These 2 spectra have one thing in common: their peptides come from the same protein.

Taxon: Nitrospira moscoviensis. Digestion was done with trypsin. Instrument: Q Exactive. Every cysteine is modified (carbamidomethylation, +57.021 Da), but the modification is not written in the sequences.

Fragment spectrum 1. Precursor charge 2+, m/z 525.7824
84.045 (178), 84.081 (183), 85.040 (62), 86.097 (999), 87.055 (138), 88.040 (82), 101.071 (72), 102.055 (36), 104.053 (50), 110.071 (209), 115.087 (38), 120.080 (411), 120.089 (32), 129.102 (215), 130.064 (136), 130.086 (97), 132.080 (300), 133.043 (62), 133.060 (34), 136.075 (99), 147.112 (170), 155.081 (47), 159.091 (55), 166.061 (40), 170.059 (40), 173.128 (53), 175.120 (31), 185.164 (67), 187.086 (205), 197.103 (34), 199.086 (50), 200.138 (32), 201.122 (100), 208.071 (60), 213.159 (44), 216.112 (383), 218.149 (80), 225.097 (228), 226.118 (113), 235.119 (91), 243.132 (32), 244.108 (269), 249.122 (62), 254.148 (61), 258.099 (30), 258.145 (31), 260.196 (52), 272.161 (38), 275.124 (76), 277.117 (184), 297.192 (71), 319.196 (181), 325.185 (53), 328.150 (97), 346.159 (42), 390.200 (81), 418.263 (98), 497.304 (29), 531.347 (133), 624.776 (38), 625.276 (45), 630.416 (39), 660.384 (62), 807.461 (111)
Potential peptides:
1) GWFEIVTAK (prob. 0.99)
Peak labels: 86.10 is imm(L/I), 120.08 is imm(F), 216.11 is a2, 244.11 is b2, 129.10 is y1-H2O, 277.12 is FE internal, 84.08 is imm(K-NH3), 319.20 is y3, 84.05 is imm(E-H2O), 147.11 is y1, 531.35 is y5, 807.46 is y7, 201.12 is y2-NH3, 418.26 is y4, 130.09 is y1-NH3, 390.20 is FEI internal, 218.15 is y2, 185.16 is IV-CO internal, 660.38 is y6, 249.12 is FE-CO internal, 254.15 is VTA-H2O internal, 159.09 is imm(W), 213.16 is IV internal, 272.16 is VTA internal, 102.06 is imm(E), 243.13 is EI internal, 200.14 is y2-H2O

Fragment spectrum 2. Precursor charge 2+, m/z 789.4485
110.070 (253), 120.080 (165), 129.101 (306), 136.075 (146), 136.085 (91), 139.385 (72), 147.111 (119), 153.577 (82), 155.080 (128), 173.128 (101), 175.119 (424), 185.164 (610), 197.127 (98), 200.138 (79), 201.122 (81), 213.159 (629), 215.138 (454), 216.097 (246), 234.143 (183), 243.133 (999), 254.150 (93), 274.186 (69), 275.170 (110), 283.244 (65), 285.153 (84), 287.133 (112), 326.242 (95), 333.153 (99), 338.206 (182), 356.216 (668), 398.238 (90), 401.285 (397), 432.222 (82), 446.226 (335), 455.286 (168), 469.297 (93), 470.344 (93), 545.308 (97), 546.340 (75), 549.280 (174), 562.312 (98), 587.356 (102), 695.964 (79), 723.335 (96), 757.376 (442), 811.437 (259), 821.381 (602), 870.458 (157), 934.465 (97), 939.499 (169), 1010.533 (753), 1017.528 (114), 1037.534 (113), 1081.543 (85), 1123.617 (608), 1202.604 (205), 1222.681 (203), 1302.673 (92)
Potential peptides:
1) ELLVLAQSHADLIR (prob. 0.99)
Peak labels: 243.13 is b2, 1010.53 is y9, 356.22 is b3, 213.16 is LV internal, 185.16 is LV-CO internal, 1123.62 is y10, 215.14 is a2, 175.12 is y1, 401.29 is y3, 811.44 is y7, 110.07 is imm(H), 216.10 is QS internal, 1222.68 is y11, 338.21 is b3-H2O, 939.50 is y8, 455.29 is b4, 287.13 is AQS internal, 587.36 is y5, 562.31 is y10++, 326.24 is LLV internal

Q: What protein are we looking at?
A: D-lactate dehydrogenase (cytochrome) (NITMOv2_1866, A0A0K2GBE0).

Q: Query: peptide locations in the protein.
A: ELLVLAQSHADLIR (225-238), GWFEIVTAK (581-589).

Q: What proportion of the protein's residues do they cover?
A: 23 out of 965 residues (2%).